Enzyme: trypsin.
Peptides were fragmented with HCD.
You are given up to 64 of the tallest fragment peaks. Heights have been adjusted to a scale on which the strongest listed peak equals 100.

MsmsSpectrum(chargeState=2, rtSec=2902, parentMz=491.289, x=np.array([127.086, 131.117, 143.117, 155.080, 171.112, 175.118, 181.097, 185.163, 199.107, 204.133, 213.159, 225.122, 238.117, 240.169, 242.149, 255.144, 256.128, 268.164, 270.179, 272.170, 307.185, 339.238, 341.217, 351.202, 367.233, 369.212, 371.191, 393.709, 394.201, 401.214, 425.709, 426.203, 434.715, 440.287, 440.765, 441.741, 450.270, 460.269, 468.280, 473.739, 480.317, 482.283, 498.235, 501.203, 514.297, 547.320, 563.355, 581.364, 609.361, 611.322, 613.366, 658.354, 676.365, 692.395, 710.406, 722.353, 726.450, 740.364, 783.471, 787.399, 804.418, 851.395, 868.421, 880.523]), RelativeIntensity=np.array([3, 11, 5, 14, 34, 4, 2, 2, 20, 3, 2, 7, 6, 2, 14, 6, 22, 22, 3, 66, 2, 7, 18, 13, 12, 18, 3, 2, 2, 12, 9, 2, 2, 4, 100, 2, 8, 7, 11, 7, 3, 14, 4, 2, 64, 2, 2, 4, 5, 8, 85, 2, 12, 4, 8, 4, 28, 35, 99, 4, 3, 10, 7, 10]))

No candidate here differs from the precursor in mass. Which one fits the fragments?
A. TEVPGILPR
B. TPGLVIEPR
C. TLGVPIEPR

The answer is B. b and y ions matched in the spectrum: 5 for A, 16 for B and 9 for C.

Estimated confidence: 0.99
Assigned peaks:
  127.086 PG-CO internal
  155.080 PG internal
  171.112 a2
  175.118 y1
  181.097 b2-H2O
  185.163 LV-CO internal
  199.107 b2
  213.159 LV internal
  238.117 b3-H2O
  255.144 y2-NH3
  256.128 b3
  268.164 PGL internal
  270.179 GLV internal
  272.170 y2
  307.185 y5^2
  341.217 a4
  351.202 b4-H2O
  367.233 PGLV internal
  369.212 b4
  401.214 y3
  440.287 a5
  440.765 y8^2
  450.270 b5-H2O
  468.280 b5
  480.317 PGLVI internal
  482.283 p-H2O^2
  514.297 y4
  563.355 b6-H2O
  581.364 b6
  609.361 PGLVIE internal
  613.366 y5
  692.395 b7-H2O
  710.406 b7
  726.450 y6
  783.471 y7
  880.523 y8
Probable co-eluting peptide: LQELM[Oxidation]FGK, 2+, precursor 491.26. Ions: y2 204.133, b2 242.149, b3 371.191, y4 498.235, y5 611.322, y6 740.364, y7 868.421